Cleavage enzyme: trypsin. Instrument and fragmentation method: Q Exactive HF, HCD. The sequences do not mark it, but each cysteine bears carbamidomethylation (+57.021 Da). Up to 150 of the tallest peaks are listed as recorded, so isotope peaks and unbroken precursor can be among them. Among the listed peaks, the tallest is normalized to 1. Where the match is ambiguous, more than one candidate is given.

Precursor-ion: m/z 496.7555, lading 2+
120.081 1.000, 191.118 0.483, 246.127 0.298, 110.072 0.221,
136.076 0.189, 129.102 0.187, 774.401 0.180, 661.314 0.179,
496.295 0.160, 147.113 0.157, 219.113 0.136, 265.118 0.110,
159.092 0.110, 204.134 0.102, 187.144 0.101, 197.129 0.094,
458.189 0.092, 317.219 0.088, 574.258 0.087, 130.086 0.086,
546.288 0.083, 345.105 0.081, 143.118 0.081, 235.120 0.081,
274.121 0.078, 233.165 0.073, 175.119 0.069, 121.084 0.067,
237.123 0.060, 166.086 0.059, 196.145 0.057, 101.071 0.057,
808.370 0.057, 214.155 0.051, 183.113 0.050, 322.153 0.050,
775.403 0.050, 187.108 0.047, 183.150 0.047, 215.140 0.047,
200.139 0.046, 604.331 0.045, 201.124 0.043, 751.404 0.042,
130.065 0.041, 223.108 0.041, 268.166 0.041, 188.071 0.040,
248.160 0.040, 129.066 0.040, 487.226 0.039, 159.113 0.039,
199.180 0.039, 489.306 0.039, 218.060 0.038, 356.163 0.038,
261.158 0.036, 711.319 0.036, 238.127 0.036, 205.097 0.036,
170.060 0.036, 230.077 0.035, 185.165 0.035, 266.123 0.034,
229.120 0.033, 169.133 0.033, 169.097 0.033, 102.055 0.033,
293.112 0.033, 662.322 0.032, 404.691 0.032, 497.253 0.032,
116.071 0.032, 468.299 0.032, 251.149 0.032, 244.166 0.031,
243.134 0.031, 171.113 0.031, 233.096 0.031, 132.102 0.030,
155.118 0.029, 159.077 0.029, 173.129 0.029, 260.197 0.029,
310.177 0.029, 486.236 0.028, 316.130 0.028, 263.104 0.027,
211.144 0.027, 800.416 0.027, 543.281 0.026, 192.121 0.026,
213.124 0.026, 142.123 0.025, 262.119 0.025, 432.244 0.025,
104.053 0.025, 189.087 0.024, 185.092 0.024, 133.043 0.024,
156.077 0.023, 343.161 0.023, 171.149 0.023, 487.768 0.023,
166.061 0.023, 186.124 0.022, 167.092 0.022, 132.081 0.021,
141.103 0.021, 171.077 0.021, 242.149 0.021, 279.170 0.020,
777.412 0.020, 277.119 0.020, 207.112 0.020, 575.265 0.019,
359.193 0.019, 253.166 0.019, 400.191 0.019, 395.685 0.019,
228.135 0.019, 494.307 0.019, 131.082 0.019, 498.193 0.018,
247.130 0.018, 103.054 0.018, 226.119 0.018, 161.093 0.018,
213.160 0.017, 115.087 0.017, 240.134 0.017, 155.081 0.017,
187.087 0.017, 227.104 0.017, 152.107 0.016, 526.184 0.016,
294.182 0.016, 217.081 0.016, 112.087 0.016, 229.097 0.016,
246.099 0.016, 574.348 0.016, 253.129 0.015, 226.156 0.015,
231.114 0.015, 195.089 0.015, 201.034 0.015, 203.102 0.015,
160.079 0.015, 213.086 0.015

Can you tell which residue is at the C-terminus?
It is lysine (K).

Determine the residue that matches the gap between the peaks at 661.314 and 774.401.
The match is leucine or isoleucine (L/I): gap 113.087, residue mass 113.084.

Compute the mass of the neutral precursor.
M = (m/z − 1.00728) × 2 = 991.496 Da.

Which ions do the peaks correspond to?
147.113: y1 +K; 204.134: y2 +G; 317.219: y3 +L; 432.244: y4 +D; 546.288: y5 +N; 661.314: y6 +D; 774.401: y7 +L; 219.113: b2 +AF; 129.102: y1-H2O; 130.086: y1-NH3; 186.124: y2-H2O; 187.108: y2-NH3; 322.153: y6-H2O 2+; 191.118: a2; 343.161: int LDN; 345.105: int DND; 458.189: int LDND; 120.081: immonium F; 121.084: immonium F isotope; 192.121: a2 isotope; 662.322: y6 isotope; 775.403: y7 isotope

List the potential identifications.
AFLDNDLGK
Match confidence: 99%